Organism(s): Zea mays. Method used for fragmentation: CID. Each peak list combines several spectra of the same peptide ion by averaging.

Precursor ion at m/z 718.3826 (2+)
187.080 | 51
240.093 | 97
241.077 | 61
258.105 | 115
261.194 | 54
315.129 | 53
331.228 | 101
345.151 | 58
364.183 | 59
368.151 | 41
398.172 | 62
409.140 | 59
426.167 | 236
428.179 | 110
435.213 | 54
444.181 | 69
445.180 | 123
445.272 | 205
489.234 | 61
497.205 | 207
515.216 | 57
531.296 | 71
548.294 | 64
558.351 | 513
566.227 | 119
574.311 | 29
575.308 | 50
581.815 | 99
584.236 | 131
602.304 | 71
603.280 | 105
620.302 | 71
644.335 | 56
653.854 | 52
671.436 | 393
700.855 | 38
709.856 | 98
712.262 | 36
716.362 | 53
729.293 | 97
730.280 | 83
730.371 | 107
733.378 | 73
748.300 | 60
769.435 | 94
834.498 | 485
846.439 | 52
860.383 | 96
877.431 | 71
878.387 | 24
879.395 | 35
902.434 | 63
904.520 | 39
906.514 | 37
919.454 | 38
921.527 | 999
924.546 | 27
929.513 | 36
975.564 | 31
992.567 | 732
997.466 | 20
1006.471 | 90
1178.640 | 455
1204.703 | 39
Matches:
1) EQWASYILNAIK - high, 99%
Modified residues: none | Bond coverage: 9 of 11
Matched peaks:
187.080 | 51 [none]
240.093 | 97 [b2-H2O]
241.077 | 61 [b2-NH3]
258.105 | 115 [b2]
261.194 | 54 [none]
315.129 | 53 [none]
331.228 | 101 [y3]
345.151 | 58 [WAS internal]
364.183 | 59 [SYI internal]
368.151 | 41 [none]
398.172 | 62 [none]
409.140 | 59 [none]
426.167 | 236 [b3-H2O]
428.179 | 110 [none]
435.213 | 54 [ASYI internal]
444.181 | 69 [b3]
445.180 | 123 [none]
445.272 | 205 [y4]
489.234 | 61 [none]
497.205 | 207 [b4-H2O]
515.216 | 57 [b4]
531.296 | 71 [none]
548.294 | 64 [none]
558.351 | 513 [y5]
566.227 | 119 [none]
574.311 | 29 [none]
575.308 | 50 [none]
581.815 | 99 [none]
584.236 | 131 [b5-H2O]
602.304 | 71 [none]
603.280 | 105 [none]
620.302 | 71 [none]
644.335 | 56 [none]
653.854 | 52 [y11²⁺]
671.436 | 393 [y6]
700.855 | 38 [none]
709.856 | 98 [precursor-NH3²⁺]
712.262 | 36 [none]
716.362 | 53 [none]
729.293 | 97 [none]
730.280 | 83 [none]
730.371 | 107 [none]
733.378 | 73 [none]
748.300 | 60 [none]
769.435 | 94 [none]
834.498 | 485 [y7]
846.439 | 52 [none]
860.383 | 96 [b7-H2O]
877.431 | 71 [none]
878.387 | 24 [b7]
879.395 | 35 [none]
902.434 | 63 [none]
904.520 | 39 [none]
906.514 | 37 [none]
919.454 | 38 [none]
921.527 | 999 [y8]
924.546 | 27 [none]
929.513 | 36 [none]
975.564 | 31 [none]
992.567 | 732 [y9]
997.466 | 20 [none]
1006.471 | 90 [none]
1178.640 | 455 [y10]
1204.703 | 39 [none]